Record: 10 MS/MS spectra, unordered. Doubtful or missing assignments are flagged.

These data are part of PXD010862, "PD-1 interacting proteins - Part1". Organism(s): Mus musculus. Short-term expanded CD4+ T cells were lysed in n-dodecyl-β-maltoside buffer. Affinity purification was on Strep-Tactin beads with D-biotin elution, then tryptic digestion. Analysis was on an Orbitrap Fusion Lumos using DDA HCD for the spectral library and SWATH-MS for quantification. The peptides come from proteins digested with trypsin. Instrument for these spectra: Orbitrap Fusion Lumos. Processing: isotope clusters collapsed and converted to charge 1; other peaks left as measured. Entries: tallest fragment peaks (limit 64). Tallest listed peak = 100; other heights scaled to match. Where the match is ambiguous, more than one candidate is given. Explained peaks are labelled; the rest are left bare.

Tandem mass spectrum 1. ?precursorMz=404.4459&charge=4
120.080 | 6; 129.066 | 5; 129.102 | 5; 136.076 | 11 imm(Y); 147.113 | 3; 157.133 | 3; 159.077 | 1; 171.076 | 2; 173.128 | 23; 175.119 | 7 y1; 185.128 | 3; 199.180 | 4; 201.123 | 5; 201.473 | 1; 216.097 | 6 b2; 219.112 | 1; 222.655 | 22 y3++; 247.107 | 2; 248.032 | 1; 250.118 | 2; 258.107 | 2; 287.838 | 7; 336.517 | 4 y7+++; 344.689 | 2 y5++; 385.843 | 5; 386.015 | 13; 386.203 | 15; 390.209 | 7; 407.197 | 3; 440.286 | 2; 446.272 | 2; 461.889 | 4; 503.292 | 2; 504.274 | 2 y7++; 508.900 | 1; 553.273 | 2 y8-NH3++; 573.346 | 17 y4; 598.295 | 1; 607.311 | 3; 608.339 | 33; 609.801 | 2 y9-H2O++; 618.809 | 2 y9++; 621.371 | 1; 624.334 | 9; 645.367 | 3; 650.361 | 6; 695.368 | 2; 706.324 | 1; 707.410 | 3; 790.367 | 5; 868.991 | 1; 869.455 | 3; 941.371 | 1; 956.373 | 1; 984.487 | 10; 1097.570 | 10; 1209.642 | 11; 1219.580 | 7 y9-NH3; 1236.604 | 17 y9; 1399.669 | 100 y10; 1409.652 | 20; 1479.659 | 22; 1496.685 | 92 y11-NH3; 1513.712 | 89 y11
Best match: TNYNDRYDEIRR (99%)
Calculated monoisotopic mass: 1613.7546 Da; Bonds covered: 8 of 11; Residues the ladder does not order: N4-D5, R6-Y7, I10-R11

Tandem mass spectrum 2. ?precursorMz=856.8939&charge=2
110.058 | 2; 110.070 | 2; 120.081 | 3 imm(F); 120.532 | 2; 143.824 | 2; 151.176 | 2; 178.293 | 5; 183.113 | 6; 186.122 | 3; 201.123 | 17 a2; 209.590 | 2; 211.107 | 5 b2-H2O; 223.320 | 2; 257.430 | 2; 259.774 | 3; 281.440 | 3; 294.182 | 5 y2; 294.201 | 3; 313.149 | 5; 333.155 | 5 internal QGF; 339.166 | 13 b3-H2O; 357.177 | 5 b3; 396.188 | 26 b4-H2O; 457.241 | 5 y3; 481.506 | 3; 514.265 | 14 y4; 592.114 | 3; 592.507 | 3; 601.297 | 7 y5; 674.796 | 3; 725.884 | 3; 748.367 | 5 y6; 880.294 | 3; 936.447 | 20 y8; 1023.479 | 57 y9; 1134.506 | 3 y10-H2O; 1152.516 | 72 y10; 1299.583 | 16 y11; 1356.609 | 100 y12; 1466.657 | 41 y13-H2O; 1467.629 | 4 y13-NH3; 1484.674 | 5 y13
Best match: EVQGFESSTFSGYFK (99%)
Calculated monoisotopic mass: 1711.7730 Da; Bonds covered: 11 of 14; Residues the ladder does not order: E1-V2, S8-T9, F14-K15

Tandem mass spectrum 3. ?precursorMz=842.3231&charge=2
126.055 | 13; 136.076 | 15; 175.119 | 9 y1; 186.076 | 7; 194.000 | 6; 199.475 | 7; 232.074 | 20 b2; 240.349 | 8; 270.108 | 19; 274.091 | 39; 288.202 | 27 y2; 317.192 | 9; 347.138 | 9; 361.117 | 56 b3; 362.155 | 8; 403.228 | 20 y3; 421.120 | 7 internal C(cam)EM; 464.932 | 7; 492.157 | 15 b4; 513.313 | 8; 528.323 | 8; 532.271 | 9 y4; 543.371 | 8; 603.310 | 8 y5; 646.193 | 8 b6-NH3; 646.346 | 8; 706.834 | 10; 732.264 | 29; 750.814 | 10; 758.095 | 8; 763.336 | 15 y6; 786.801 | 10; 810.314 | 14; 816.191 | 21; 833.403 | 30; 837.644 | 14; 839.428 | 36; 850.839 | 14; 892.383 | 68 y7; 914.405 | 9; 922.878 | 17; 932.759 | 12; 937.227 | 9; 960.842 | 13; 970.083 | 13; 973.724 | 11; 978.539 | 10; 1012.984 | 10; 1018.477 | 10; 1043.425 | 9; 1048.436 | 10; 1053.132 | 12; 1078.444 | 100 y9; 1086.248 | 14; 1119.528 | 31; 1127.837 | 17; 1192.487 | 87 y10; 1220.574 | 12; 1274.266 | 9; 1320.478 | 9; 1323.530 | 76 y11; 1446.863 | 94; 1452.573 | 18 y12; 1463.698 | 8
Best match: AC(cam)EMNGEEC(cam)AEDLR (99%)
Calculated monoisotopic mass: 1682.6335 Da; Bonds covered: 11 of 13; Residues the ladder does not order: A1-C2, G6-E7

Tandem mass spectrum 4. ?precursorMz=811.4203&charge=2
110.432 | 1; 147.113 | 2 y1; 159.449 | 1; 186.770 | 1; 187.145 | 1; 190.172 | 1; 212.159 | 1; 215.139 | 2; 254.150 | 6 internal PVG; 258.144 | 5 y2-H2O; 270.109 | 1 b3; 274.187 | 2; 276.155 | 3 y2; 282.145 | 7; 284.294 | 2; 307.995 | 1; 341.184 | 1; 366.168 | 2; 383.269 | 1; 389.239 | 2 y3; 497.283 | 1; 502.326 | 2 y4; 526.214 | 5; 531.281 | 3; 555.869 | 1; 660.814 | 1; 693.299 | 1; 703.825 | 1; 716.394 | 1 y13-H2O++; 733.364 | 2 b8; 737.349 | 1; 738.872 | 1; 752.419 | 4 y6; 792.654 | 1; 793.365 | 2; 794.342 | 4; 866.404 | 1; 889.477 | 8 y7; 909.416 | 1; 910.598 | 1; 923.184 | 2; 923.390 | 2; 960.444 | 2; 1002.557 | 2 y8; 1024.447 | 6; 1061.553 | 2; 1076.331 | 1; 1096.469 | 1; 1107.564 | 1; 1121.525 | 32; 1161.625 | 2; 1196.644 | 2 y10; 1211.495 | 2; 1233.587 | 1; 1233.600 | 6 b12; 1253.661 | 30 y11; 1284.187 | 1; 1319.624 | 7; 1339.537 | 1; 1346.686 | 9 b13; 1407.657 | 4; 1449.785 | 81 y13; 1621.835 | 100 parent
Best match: GDPVGGHIHSYLLEK (99%)
Calculated monoisotopic mass: 1620.8260 Da; Bonds covered: 11 of 14; Residues the ladder does not order: G1-D2, G6-H7, S10-Y11

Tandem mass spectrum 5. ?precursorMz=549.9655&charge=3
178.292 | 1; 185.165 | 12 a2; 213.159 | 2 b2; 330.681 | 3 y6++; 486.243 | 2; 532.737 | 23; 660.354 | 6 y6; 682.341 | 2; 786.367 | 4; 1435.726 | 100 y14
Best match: VLQAPPPDIGNGEGKR (55%)

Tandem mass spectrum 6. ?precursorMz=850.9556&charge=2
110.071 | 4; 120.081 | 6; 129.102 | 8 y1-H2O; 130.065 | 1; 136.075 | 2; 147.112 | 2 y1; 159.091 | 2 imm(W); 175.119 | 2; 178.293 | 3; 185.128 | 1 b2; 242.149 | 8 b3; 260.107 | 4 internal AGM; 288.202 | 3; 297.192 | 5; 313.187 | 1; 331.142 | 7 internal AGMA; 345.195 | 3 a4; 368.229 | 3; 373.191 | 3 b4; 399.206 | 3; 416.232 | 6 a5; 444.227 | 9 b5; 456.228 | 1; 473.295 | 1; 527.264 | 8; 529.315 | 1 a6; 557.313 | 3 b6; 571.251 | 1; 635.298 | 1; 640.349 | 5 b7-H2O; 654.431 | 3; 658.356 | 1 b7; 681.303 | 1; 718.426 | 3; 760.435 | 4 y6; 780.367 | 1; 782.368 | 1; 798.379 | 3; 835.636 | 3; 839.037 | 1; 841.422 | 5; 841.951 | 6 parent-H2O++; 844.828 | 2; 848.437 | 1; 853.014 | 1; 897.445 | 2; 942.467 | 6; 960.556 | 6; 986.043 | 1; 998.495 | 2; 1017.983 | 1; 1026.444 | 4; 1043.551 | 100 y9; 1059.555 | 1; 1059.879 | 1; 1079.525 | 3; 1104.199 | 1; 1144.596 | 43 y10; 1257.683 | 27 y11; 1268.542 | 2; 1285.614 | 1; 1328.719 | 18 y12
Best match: LAGMALTPADWQTVVK (99%)
Calculated monoisotopic mass: 1699.8967 Da; Bonds covered: 8 of 15; Residues the ladder does not order: L1-A2, P8-D10, W11-V15

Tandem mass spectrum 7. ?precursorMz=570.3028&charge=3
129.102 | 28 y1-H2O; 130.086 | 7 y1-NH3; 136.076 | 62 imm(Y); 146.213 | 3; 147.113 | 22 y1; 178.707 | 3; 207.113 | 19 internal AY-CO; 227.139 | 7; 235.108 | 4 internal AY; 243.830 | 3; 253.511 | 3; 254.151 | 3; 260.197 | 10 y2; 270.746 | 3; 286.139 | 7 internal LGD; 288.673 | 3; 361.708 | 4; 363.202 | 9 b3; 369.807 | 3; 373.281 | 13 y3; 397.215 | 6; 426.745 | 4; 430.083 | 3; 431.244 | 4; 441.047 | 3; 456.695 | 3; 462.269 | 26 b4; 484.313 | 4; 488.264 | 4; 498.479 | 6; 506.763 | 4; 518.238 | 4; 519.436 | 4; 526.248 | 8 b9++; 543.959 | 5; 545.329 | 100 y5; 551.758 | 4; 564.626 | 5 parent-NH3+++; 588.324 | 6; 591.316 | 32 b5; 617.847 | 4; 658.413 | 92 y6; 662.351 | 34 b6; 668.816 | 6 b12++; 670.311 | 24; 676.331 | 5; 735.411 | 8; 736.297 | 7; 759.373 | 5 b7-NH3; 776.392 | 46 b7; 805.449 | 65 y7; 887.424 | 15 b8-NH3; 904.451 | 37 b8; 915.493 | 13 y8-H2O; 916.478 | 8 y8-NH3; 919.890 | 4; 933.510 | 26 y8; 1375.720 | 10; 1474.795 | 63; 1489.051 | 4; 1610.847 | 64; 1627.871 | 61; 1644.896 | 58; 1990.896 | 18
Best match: KAYVEANQM(ox)LGDLIK (99%)
Calculated monoisotopic mass: 1707.8866 Da; Bonds covered: 11 of 14; Residues the ladder does not order: K1-Y3, G11-D12

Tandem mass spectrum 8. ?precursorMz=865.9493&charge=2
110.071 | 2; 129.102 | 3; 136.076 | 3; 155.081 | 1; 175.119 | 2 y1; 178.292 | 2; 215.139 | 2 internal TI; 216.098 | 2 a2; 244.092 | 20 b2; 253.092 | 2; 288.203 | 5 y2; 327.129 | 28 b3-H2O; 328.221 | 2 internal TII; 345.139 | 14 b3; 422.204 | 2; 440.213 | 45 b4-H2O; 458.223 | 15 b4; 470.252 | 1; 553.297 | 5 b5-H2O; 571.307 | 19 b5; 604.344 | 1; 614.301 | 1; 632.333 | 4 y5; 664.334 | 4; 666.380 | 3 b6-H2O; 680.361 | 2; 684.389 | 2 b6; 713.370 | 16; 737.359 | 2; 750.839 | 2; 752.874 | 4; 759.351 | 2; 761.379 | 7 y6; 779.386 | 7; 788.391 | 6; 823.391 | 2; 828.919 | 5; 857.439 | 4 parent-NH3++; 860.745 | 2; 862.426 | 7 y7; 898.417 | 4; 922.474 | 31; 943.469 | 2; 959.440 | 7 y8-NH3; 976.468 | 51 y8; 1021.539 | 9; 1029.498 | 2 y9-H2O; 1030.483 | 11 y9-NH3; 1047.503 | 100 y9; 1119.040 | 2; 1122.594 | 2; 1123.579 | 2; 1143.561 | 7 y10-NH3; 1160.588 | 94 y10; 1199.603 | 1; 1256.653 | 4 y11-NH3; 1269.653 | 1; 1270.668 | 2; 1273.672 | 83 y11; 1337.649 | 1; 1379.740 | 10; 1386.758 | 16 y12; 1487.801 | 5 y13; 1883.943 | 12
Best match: NETIILANTENTELR (99%)
Calculated monoisotopic mass: 1729.8846 Da; Bonds covered: 11 of 14; Residues the ladder does not order: N1-E2, N11-E13

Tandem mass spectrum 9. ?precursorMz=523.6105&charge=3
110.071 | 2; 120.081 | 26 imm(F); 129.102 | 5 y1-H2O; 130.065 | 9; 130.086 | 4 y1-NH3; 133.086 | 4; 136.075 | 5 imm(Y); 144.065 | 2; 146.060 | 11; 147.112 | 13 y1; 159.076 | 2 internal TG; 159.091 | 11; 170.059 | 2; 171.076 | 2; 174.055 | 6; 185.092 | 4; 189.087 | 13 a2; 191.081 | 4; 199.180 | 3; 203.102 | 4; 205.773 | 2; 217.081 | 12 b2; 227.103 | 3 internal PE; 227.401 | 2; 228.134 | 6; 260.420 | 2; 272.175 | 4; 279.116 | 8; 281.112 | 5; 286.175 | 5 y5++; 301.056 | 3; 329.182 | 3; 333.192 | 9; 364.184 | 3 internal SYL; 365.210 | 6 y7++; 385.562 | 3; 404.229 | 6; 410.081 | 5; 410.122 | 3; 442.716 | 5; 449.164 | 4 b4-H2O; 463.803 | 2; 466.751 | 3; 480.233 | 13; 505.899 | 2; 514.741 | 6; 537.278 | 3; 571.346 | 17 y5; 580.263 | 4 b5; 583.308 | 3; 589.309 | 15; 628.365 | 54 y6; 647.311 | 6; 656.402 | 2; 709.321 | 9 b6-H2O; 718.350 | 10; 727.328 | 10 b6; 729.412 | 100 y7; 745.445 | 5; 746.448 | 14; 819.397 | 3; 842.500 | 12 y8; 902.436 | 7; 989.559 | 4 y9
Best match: DTSYLFITGPEVVK (99%)
Calculated monoisotopic mass: 1567.8134 Da; Bonds covered: 7 of 13; Residues the ladder does not order: D1-T2, S3-L5, P10-V13

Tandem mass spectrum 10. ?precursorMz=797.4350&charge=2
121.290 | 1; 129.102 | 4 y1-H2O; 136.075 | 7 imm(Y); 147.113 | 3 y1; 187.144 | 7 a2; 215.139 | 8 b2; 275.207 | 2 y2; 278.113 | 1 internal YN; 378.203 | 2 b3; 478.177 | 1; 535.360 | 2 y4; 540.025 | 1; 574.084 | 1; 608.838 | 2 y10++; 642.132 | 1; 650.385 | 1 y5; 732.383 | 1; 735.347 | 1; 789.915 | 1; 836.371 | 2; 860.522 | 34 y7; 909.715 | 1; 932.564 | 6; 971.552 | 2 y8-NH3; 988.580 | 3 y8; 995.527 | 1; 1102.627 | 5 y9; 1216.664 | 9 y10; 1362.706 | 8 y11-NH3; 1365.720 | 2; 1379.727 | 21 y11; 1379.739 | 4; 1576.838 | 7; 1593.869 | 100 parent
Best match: TLYNNQPIDFLKK (99%)
Calculated monoisotopic mass: 1592.8562 Da; Bonds covered: 9 of 12; Residues the ladder does not order: T1-L2, P7-I8, F10-L11